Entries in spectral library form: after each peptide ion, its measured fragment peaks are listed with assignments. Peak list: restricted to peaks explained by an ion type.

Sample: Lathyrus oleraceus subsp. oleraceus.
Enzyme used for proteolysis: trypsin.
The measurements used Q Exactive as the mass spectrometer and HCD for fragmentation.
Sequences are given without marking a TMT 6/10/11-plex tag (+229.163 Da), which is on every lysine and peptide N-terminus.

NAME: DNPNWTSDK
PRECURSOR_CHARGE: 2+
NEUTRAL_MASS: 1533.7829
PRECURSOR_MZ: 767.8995
Ion m/z | height | Ion
159.092 | 4 | imm(W)
184.108 | 2 | internal NP-CO
212.103 | 15 | internal NP
230.170 | 100 | intact tag
345.197 | 73 | b1
376.275 | 73 | y1
398.182 | 3 | internal PNW
431.245 | 31 | a2
442.213 | 9 | b2-NH3
459.240 | 47 | b2
491.302 | 16 | y2
556.292 | 11 | b3
578.334 | 19 | y3
642.339 | 9 | a4
653.309 | 3 | b4-NH3
670.335 | 23 | b4
679.382 | 22 | y4
759.387 | 3 | precursor-NH3^2+
828.420 | 16 | a5
856.415 | 6 | b5
865.462 | 15 | y5
939.459 | 3 | b6-H2O
962.476 | 3 | y6-NH3
979.507 | 3 | y6
1044.496 | 2 | b7
1076.556 | 12 | y7
1142.498 | 3 | b8-NH3
1159.521 | 6 | b8
Confidence in the match: near certain

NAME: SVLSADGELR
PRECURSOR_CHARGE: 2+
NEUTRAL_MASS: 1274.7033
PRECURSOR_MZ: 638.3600
Ion m/z | height | Ion
112.087 | 8 | imm(R-NH3)
158.092 | 13 | y1-NH3
175.119 | 41 | y1
230.170 | 100 | intact tag
244.093 | 4 | internal ADG
271.176 | 11 | y2-NH3
274.104 | 4 | internal SAD
288.203 | 50 | y2
317.202 | 34 | b1
388.275 | 11 | a2
416.271 | 20 | b2
474.267 | 44 | y4
529.354 | 11 | b3
598.376 | 4 | b4-H2O
616.383 | 9 | b4
687.419 | 5 | b5
802.450 | 8 | b6
859.475 | 8 | b7
959.515 | 5 | y9
960.523 | 5 | a8
988.516 | 5 | b8
Confidence in the match: near certain